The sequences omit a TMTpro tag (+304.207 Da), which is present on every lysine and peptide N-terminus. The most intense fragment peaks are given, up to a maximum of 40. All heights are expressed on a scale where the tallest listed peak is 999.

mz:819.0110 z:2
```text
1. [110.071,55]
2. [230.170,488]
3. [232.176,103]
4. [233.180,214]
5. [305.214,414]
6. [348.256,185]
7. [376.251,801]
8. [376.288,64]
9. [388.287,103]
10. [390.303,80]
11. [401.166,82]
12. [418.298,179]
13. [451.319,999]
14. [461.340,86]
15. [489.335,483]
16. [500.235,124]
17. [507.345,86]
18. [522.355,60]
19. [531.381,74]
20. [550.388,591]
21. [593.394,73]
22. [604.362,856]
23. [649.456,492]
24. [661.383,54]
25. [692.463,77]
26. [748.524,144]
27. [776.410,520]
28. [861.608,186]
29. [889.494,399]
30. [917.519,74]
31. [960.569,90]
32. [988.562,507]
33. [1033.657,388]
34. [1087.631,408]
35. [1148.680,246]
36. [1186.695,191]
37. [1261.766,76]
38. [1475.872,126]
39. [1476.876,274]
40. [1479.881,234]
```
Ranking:
1. ALN[+0.9840]GDLVVVK (confidence 99%)
Modified residues: deamidation on N3
Chemical formula: C62[13C]14H131N13[15N]4O21
Backbone bonds with an ion: 9 of 9
Protein: DIS3-like exonuclease 2 (Dis3l2, Q8CI75)
Location: 105-114
Taxon: Mus musculus
Order not shown by the fragments: none
Assigned peaks:
305.21 tag ion
348.26 a1
376.25 b1
401.17 LN[+0.9840]GD internal
451.32 y1
461.34 a2
489.34 b2
550.39 y2
604.36 b3
649.46 y3
661.38 b4
748.52 y4
776.41 b5
861.61 y5
889.49 b6
960.57 a7
988.56 b7
1033.66 y7
1087.63 b8
1148.68 y8
1186.70 b9
1261.77 y9

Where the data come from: Source organism: Mus musculus. The sample: strain: C57BL/6J; genotype: wild type; mixed in run: ages 6, 15, 24 and 30 months. The digesting enzyme was trypsin. Data acquired on Orbitrap Fusion Lumos.